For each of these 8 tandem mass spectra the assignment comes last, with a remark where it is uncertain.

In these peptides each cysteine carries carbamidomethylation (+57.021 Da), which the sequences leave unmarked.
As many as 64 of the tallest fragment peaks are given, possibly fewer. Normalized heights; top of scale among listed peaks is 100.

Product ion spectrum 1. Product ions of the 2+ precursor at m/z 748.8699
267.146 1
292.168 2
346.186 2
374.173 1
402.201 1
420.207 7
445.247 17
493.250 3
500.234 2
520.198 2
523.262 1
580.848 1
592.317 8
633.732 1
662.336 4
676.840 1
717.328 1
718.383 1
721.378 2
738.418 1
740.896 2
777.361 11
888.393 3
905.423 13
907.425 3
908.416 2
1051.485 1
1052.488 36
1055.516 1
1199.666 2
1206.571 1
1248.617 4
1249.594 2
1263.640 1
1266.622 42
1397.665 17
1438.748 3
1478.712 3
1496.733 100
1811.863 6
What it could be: {"VMK(hib)FQDELESGK": "90%"}
Chemical formula: C65H105N15O23S
Protein: U2 snRNP-associated SURP motif-containing protein (U2surp, Q6NV83)
Interpreted peaks:
y4-H2O 402.201
y4 420.207
b3 445.247
internal-MK(hib)F 493.250
b4 592.317
y6 662.336
y7 777.361
y8-NH3 888.393
y8 905.423
y9 1052.488
b9 1206.571
y10-H2O 1248.617
y10-NH3 1249.594
y10 1266.622
y11 1397.665
p 1496.733

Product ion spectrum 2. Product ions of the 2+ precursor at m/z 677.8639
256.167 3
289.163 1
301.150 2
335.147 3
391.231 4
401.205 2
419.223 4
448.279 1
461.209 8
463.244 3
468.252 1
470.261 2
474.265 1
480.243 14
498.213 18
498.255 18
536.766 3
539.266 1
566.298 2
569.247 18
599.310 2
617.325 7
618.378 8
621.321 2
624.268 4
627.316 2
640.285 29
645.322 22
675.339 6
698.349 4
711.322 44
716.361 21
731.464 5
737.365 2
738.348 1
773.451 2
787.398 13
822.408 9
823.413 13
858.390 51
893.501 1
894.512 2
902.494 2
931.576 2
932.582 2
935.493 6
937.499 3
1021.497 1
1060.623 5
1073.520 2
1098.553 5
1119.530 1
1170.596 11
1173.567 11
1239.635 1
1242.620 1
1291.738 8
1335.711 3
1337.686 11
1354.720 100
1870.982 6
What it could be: {"M(ox)FEK(lac)LGISTIK": "40%", "something else": "60%"}
Interpreted peaks:
y4 448.279
b9-H2O++ 539.266
y6 618.378
b4 624.268
y7 731.464
b5 737.365
y8 931.576
y8 13C 932.582
y9 1060.623
p 1354.720

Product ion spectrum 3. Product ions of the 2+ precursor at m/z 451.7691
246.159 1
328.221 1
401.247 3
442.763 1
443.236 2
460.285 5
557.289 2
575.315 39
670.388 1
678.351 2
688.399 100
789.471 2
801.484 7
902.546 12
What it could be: {"TLIDK(hib)AR": "90%"}
Chemical formula: C39H71N11O13
Protein: Proteasome subunit alpha type-5 (Psma5, Q9Z2U1)
Interpreted peaks:
y2 246.159
b3 328.221
y6++ 401.247
p-H2O++ 442.763
y3 460.285
y4 575.315
y5-H2O 670.388
y5 688.399
y6 801.484

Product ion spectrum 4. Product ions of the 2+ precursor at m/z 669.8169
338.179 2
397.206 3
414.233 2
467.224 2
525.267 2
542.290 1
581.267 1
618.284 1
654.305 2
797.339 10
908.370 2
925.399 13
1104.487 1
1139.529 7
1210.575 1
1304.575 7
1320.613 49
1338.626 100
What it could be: {"QAK(hib)QESNEYR": "90%"}
Chemical formula: C55H87N17O22
Protein: Vimentin (Vim, P20152)
Interpreted peaks:
y2 338.179
b3-NH3 397.206
b3 414.233
y3 467.224
b4-NH3 525.267
b4 542.290
y4 581.267
b5-NH3 654.305
y6 797.339
y7-NH3 908.370
y7 925.399
y8 1139.529
y9 1210.575
p 1338.626

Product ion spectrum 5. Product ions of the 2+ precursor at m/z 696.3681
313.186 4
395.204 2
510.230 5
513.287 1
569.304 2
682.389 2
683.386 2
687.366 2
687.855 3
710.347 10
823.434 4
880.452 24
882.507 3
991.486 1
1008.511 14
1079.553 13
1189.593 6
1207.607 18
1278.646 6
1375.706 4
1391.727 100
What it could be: {"IAQAQGLK(lac)DGYR": "90%"}
Chemical formula: C60H98N18O20
Protein: Adenosine 5'-monophosphoramidase HINT2 (Hint2, Q9D0S9)
Interpreted peaks:
b3 313.186
y3 395.204
y4 510.230
b6 569.304
b7 682.389
p-H2O++ 687.366
p-NH3++ 687.855
y5 710.347
y6 823.434
y7 880.452
b8 882.507
y8-NH3 991.486
y8 1008.511
y9 1079.553
y10-H2O 1189.593
y10 1207.607
y11 1278.646
p 1391.727

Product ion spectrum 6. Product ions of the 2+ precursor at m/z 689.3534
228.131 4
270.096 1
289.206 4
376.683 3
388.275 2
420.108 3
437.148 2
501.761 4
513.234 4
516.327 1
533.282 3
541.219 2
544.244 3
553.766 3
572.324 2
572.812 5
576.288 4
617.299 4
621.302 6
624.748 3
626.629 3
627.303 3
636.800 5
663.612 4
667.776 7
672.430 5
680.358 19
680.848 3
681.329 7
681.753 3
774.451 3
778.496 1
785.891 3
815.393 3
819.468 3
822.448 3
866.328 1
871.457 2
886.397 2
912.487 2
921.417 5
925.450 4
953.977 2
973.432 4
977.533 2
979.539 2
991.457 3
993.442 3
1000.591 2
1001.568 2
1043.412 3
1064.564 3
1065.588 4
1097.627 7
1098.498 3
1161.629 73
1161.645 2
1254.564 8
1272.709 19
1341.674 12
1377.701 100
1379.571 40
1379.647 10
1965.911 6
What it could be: {"ESPSGTM(ox)K(hib)AVLR": "90%"}
Chemical formula: C57H100N16O21S
Protein: Acylamino-acid-releasing enzyme (Apeh, Q8R146)
Interpreted peaks:
b6-H2O 541.219
y5 672.430
y6 819.468
b9-H2O 973.432
y8 977.533
y9 1064.564
y10 1161.629

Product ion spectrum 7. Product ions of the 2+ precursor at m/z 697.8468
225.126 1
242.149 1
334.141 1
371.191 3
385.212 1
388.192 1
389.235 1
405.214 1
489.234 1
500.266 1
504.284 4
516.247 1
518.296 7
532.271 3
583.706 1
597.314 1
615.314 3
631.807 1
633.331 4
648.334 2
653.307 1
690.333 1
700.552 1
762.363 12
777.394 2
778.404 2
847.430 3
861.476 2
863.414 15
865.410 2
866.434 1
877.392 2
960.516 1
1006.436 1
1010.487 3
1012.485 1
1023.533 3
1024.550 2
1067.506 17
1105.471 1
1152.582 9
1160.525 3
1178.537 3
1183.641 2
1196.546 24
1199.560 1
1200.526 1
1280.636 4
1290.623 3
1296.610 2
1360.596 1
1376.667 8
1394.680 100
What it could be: {"VVEGFTDEEK(hib)R": "90%"}
Chemical formula: C60H95N15O23
Protein: Ubiquitin-protein ligase E3C (Ube3c, Q80U95)
Interpreted peaks:
internal-EGF 334.141
b4 385.212
a5 504.284
y3 518.296
b5 532.271
b6-H2O 615.314
b6 633.331
y5 762.363
y6 863.414
b8 877.392
b9 1006.436
y7 1010.487
y8 1067.506
y9-H2O 1178.537
y9 1196.546
p 1394.680

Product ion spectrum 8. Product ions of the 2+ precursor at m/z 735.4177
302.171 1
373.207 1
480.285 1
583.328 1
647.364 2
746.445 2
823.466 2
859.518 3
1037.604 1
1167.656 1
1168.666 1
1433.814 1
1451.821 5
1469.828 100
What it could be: {"STIATHLVK(hib)QASK": "40%", "something else": "60%"}
Interpreted peaks:
b3 302.171
b4 373.207
b10++ 583.328
y5 647.364
y6 746.445
b8 823.466
y7 859.518
b9 1037.604
y10 1168.666
p 1469.828

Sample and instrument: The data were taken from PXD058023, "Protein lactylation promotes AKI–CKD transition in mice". The material is from Mus musculus. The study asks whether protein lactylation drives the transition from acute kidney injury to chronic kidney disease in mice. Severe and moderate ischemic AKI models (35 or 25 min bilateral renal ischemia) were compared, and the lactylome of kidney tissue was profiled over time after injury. Proteins were subjected to digestion with trypsin. Acquisition instrument: timsTOF Pro. The peak lists were processed by MaxQuant, which moves fragments of known charge to their 1+ m/z.